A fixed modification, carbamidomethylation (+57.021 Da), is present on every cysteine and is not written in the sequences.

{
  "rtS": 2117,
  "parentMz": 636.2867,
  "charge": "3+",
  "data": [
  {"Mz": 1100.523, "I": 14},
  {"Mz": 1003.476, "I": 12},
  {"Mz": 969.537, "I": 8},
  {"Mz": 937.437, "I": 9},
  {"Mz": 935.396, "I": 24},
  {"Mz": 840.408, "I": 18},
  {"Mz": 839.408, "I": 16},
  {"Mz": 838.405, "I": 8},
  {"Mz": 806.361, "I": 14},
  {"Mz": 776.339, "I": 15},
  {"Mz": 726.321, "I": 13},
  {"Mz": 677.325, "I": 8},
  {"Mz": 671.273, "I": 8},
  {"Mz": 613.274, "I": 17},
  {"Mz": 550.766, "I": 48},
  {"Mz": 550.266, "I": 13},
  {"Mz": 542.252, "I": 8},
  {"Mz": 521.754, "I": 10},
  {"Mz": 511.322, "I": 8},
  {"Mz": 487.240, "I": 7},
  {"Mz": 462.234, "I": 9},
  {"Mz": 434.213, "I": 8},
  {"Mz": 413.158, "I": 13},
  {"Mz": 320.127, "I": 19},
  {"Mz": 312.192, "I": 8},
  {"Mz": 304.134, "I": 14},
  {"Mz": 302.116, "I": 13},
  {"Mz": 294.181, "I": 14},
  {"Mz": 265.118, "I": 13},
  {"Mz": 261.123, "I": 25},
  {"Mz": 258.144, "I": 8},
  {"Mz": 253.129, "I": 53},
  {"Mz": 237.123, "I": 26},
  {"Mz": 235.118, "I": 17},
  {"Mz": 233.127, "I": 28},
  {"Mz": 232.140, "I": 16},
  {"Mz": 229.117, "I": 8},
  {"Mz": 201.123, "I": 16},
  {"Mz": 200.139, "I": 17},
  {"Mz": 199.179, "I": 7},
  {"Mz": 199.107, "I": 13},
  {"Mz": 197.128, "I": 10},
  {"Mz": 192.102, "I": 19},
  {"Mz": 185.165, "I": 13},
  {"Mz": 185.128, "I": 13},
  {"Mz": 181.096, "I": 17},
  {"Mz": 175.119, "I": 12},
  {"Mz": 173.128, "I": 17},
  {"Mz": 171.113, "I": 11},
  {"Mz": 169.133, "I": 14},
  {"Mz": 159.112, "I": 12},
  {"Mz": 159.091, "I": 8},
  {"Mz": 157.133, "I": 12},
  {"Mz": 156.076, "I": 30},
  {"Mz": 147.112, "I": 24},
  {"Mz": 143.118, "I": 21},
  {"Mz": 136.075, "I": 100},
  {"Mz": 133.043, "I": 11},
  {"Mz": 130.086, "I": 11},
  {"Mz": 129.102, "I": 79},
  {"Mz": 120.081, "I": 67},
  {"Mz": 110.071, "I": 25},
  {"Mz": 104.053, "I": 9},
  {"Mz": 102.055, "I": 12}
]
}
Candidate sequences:
1) YTFEGHEAPVYSICPH - 90%
Theoretical neutral mass: 1905.8356 Da; Intensity explained: 36%; Bonds covered: 7 of 15; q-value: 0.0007; Termini: one end was not made by the enzyme; Residues whose order the peaks leave open: Y1-T2, F3-A8, P9-V10, S12-I13
Peak assignments: 136.08 (imm Y) | 120.08 (imm F) | 253.13 (y2) | 156.08 (y1) | 237.12 (a2) | 110.07 (imm H) | 935.40 (b8) | 613.27 (y5) | 235.12 (y2-H2O) | 776.34 (y6) | 265.12 (b2) | 413.16 (y3) | 102.06 (imm E) | 133.04 (imm C(cam))

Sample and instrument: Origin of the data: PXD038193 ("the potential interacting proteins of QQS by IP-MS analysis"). The sample was taken from Arabidopsis thaliana. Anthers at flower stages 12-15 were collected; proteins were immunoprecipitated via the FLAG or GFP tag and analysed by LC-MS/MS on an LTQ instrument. The sample: material: anthers; time: flower stage 12-15; genotype: QQS overexpression (35S:QQS-Flag); extract: anti-FLAG immunoprecipitation. Proteolysis: trypsin. The spectra come from LTQ, and fragmentation was by HCD.